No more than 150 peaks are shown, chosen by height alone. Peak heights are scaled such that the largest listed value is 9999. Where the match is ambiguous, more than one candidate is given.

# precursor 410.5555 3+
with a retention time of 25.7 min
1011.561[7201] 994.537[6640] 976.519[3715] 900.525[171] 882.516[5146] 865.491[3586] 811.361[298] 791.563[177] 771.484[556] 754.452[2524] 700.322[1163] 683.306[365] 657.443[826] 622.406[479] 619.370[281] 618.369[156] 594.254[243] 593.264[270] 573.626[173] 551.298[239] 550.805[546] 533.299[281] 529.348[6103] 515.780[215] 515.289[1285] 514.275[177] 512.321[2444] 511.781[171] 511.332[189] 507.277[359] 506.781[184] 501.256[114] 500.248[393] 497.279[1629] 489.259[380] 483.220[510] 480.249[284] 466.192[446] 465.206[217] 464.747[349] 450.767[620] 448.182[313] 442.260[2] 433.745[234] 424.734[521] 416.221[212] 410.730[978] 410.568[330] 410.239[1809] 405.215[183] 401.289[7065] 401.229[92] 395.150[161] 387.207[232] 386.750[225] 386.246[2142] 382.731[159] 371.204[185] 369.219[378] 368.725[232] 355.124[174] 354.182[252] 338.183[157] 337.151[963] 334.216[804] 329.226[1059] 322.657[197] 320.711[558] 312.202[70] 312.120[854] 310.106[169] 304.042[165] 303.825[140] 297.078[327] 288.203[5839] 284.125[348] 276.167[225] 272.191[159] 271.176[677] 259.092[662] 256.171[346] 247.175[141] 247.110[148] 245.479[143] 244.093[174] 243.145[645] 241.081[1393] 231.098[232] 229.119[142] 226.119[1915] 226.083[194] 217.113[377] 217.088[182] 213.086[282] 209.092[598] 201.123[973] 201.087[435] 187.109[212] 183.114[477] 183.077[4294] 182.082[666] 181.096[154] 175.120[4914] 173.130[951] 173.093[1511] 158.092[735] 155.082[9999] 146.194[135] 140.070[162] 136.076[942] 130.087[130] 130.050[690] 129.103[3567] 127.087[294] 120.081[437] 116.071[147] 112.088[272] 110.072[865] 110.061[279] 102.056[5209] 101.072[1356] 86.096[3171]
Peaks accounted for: {"86.10": "imm(L/I)", "101.07": "imm(Q)", "102.06": "a1", "112.09": "imm(R-NH3)", "158.09": "y1-NH3", "173.09": "a2", "175.12": "y1", "183.08": "b2-H2O", "201.09": "b2", "226.08": "internal-EN-H2O", "231.10": "internal-EE-CO", "241.08": "internal-EE-H2O", "243.15": "internal-NK", "244.09": "internal-EN", "259.09": "internal-EE", "271.18": "y2-NH3", "288.20": "y2", "312.12": "b3-H2O", "320.71": "y5-NH3 2+", "329.23": "y5 2+", "371.20": "internal-NKQ", "386.25": "y6 2+", "386.75": "y6 2+ M+1", "401.29": "y3", "442.26": "y7-NH3 2+", "450.77": "y7 2+", "500.25": "internal-ENKQ", "501.26": "internal-ENKQ M+1", "506.78": "y8-NH3 2+", "511.33": "y4-H2O", "512.32": "y4-NH3", "515.29": "y8 2+", "529.35": "y4", "550.81": "y9 2+", "657.44": "y5", "683.31": "b6-H2O", "754.45": "y6-NH3", "771.48": "y6", "811.36": "b7-H2O", "882.52": "y7-H2O", "900.53": "y7", "1011.56": "y8-H2O"}
ID: EAEENKQIIR
How sure: 99%
Mods: none
Elemental formula: C51H88N16O19
Theoretical neutral mass: 1228.6412 Da
Precursor error: +2.8 ppm
Matched intensity: 56%
Bonds covered: 9 of 9
Protein: G1/S-specific cyclin-D1 (CCND1, P24385)
Location: 170-179
Taxon: Homo sapiens
Stretches of unproven order: none

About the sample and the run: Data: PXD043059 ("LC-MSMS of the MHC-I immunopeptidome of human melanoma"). Sample organism: Homo sapiens. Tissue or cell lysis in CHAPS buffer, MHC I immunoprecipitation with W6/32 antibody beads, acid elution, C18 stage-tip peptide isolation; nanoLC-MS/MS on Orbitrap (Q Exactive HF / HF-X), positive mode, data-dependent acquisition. Sample details: extract: MHC class I immunoprecipitated peptides. Digestion protocol: none (no protease).